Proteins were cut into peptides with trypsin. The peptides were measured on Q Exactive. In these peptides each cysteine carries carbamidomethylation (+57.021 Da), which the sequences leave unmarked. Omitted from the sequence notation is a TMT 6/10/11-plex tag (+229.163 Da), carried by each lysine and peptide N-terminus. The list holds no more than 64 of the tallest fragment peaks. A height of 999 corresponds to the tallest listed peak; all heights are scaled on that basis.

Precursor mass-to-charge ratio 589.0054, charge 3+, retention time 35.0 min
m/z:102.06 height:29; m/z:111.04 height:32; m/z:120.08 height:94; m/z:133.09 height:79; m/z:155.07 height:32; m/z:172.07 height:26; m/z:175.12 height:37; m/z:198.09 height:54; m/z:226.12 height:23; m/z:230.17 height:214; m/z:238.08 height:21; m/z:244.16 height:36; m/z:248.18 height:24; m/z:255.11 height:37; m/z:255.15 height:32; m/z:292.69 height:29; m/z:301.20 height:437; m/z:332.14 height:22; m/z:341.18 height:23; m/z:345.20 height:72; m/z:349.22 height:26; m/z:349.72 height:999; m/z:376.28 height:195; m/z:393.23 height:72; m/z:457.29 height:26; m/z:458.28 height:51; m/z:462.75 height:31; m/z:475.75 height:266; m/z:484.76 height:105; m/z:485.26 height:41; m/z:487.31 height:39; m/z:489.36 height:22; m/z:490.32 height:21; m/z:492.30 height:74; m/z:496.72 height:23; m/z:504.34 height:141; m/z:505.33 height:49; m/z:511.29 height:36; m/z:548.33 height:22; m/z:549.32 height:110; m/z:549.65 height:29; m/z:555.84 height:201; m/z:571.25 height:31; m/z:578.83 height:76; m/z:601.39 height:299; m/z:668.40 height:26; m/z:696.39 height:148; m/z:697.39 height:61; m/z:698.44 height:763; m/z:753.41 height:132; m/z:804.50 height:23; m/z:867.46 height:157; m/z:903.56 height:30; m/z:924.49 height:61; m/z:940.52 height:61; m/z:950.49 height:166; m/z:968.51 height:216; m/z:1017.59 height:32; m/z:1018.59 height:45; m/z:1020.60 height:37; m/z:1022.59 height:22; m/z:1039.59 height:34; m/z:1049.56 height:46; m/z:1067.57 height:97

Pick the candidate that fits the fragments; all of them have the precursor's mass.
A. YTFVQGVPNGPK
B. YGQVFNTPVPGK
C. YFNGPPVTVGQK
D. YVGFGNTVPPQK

D
For the b and y ions, the match counts are 2 for A, 2 for B, 3 for C and 14 for D.

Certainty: 99%
Assignments:
349.72 y4^2
698.44 y4
301.20 y3^2
601.39 y3
968.51 b7
230.17 tag ion
376.28 y1
950.49 b7-18
867.46 b6
696.39 b4
504.34 y2
753.41 b5
549.32 b3
1067.57 b8
120.08 immonium F
492.30 b2
393.23 b1
1049.56 b8-18
487.31 y2-17
244.16 y2-17^2
292.69 y3-17^2
172.07 GN internal
668.40 a4
226.12 PQ internal